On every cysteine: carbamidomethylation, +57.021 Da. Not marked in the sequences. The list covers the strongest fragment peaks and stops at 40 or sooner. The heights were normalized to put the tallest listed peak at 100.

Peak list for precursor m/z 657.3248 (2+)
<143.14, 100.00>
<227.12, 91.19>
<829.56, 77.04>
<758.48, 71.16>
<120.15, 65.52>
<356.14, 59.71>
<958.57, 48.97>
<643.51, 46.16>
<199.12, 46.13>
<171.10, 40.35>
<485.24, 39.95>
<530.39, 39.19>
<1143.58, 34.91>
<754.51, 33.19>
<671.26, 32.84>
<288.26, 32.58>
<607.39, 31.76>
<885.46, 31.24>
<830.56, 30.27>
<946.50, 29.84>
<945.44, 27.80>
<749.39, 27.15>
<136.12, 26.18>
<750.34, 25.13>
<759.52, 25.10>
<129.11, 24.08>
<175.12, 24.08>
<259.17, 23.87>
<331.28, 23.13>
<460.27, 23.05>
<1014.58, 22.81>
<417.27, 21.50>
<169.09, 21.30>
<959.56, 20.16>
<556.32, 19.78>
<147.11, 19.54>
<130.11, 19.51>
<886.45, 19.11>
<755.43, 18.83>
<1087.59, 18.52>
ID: GIEEMFFELAK
Conf.: 99%
Modified residues: none; Formula: C61H92N12O18S; Monoisotopic mass: 1312.6373 Da; Error: -1.7 ppm; Explained intensity: 34%; Source protein: Ras-related protein Rab-21 (A0A913XE40); Residues: 158-168; Protein's organism: Exaiptasia diaphana; Measured neutral mass: 1312.635 Da; Residues the ladder does not order: G1-I2, L9-A10
Annotation: y_1 = 147.11 | y_3 = 331.28 | y_4 = 460.27 | y_5 = 607.39 | y_6 = 754.51 | y_7 = 885.46 | y_8 = 1014.58 | y_9 = 1143.58 | b_2 = 171.10 | y_1-H2O = 129.11 | a_2 = 143.14 | imm. F = 120.15 | y_6 isotope = 755.43 | y_7 isotope = 886.45

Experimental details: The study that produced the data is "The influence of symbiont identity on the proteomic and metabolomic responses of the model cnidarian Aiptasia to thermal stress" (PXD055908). The sample derives from Exaiptasia diaphana. The sample: material: host tissue fraction (symbionts removed). The peptides come from proteins digested with trypsin. Fragmentation by HCD; spectra measured on Orbitrap Fusion Lumos. Low-resolution MS/MS; allow 0.5 m/z on fragment masses.